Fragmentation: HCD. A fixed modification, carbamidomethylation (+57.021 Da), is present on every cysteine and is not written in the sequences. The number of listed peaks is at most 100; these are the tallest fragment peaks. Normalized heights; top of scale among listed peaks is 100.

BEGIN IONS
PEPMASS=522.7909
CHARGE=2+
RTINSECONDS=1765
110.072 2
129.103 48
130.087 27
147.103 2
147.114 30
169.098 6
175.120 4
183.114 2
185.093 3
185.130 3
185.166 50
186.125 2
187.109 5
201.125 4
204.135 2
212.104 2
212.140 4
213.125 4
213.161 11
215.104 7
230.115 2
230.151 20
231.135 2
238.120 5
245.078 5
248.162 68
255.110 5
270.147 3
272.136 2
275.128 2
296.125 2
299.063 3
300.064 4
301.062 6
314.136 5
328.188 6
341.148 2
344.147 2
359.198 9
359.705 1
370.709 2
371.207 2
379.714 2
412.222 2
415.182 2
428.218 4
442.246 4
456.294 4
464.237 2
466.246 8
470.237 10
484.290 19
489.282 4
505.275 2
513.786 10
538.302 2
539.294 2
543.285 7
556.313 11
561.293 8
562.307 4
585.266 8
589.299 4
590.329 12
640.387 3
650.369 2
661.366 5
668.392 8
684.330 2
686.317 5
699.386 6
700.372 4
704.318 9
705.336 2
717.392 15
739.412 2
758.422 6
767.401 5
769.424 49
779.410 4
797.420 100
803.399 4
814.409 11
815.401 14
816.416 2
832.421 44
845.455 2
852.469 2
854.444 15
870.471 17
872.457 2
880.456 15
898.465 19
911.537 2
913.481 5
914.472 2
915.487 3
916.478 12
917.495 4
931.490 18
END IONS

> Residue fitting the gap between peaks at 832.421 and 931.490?
The spacing comes out at 99.069. That corresponds to valine (V), residue mass 99.068.

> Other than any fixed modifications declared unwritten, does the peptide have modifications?
No modifications to list.

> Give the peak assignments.
y1	147.114
y2	248.162
y4	464.237
y5	561.293
y6	717.392
y6++	359.198
y7	832.421
y8	931.490
y8++	466.246
b2	213.161
b3	328.188
b4	484.290
b7	797.420
b8	898.465
y1-H2O	129.103
y1-NH3	130.087
y2-H2O	230.151
y2-NH3	231.135
y5-H2O	543.285
y6-H2O	699.386
y6-NH3	700.372
y7-H2O	814.409
y7-NH3	815.401
y8-H2O	913.481
b6-H2O	650.369
b7-H2O	779.410
b8-H2O	880.456
a2	185.166
a4	456.294
a7	769.424
a8	870.471
precursor-H2O++	513.786
PS internal	185.093
VD-CO internal	187.109
VD internal	215.104
DR internal	272.136
PSE-H2O internal	296.125
PSE internal	314.136
VDR internal	371.207
PSET internal	415.182
RPSE internal	470.237

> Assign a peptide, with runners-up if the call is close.
LVDRPSETK, almost certain, 99%

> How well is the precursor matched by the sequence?
Calculated m/z: 522.7878; error: +5.9 ppm.

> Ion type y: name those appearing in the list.
y1, y2, y4, y5, y6, y7 and y8.

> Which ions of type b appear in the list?
b2, b3, b4, b7 and b8.

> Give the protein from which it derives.
Apoptotic chromatin condensation inducer in the nucleus (ACIN1, Q9UKV3), residues 1099 to 1107.